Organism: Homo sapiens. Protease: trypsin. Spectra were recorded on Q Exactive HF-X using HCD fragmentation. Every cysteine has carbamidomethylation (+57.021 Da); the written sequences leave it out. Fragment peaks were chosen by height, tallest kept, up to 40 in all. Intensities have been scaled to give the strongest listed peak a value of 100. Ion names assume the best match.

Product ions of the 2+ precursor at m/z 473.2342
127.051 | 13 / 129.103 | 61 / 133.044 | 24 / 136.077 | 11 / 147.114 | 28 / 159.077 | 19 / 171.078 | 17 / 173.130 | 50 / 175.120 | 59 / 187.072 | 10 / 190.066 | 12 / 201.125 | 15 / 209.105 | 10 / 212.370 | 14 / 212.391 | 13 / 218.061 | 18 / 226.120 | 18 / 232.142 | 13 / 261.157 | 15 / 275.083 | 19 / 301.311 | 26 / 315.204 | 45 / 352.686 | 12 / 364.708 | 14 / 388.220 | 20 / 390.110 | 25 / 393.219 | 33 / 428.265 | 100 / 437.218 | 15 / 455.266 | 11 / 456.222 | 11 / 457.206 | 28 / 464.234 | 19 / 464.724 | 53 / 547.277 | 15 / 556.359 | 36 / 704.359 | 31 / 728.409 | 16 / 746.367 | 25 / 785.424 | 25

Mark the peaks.
m/z 175.120: y1 +R
m/z 428.265: y4 +PGV
m/z 556.359: y5 +K
m/z 728.409: y7 +GD
m/z 364.708: y7^2
m/z 785.424: y8 +G
m/z 393.219: y8^2
m/z 218.061: b2 +CG
m/z 275.083: b3 +G
m/z 390.110: b4 +D
m/z 133.044: a1
m/z 190.066: a2
m/z 464.234: precursor-H2O^2
m/z 464.724: precursor-NH3^2

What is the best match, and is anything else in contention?
CGGDKPGVR (confidence 0.99)

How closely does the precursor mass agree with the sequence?
The theoretical value, m/z 473.2322, yields a relative error of +4.3 ppm.